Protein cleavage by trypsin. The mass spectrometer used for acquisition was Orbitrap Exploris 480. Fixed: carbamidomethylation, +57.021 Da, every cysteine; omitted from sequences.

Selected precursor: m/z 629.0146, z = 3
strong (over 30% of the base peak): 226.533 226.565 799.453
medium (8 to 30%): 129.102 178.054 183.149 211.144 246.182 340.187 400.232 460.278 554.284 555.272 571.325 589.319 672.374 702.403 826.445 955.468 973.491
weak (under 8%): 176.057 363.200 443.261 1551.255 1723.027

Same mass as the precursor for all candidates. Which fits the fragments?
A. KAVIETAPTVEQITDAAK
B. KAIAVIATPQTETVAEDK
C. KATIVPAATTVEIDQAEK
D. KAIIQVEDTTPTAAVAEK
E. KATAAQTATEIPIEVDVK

(E)

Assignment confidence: almost certain, 99%
Annotation: y2 +VK 246.182 | y4 +VD 460.278 | y5 +E 589.319 | y6 +I 702.403 | y7 +P 799.453 | y7(2+) 400.232 | b5 443.261 | b6 +Q 571.325 | b7 +T 672.374 | b10 +ATE 973.491 | y1-H2O 129.102 | b8-H2O(2+) 363.200 | b9-H2O 826.445 | int. IP-CO 183.149 | int. IP 211.144 | int. EIP 340.187 | int. PIEVD 554.284